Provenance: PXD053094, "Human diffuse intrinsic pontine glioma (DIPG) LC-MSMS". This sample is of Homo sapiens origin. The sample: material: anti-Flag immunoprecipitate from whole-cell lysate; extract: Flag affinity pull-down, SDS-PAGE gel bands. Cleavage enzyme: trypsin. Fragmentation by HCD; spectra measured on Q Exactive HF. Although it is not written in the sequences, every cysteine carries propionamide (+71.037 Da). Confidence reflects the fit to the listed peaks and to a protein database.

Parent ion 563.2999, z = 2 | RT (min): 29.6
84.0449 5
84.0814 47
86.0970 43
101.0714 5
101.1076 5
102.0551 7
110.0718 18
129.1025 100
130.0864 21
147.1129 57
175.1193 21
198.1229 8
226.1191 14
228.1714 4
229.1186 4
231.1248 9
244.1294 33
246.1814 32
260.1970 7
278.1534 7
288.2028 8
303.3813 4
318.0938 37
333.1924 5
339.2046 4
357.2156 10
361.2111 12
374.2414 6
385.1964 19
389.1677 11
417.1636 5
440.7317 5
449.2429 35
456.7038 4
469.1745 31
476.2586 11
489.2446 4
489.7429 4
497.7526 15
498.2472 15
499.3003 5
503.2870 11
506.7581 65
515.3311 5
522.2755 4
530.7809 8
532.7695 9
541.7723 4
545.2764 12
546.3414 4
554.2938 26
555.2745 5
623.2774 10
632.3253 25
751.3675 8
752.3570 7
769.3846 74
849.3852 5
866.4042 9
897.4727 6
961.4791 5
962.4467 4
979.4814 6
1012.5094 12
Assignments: E-H2O immonium 84.0449, K-NH3 immonium 84.0814, L/I immonium 86.0970, K immonium 101.1076, E immonium 102.0551, H immonium 110.0718, y_1-H2O 129.1025, y_1-NH3 130.0864, y_1 147.1129, b_2 229.1186, int N[Deamidated]K 244.1294, y_2 260.1970, b_3-H2O 339.2046, b_3 357.2156, y_3 374.2414, y_6^2 385.1964, y_7-NH3^2 440.7317, y_7^2 449.2429, b_4-H2O 476.2586, y_8-H2O^2 497.7526, y_8-NH3^2 498.2472, y_4 503.2870, y_8^2 506.7581, parent-H2O^2 554.2938, y_5 632.3253, y_6-H2O 751.3675, b_6 752.3570, y_6 769.3846, b_7 866.4042, y_7 897.4727, b_8-H2O 961.4791, b_8 979.4814, y_8 1012.5094
Putative IDs:
* LN[Deamidated]KHEENLK (near certain)
Modified residues: deamidation on N2 | Chemical formula: C48H80N14O17 | Monoisotopic mass: 1124.5826 Da | Error: +2.4 ppm | Bonds covered: 8 of 8 | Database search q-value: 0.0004 | Species: Homo sapiens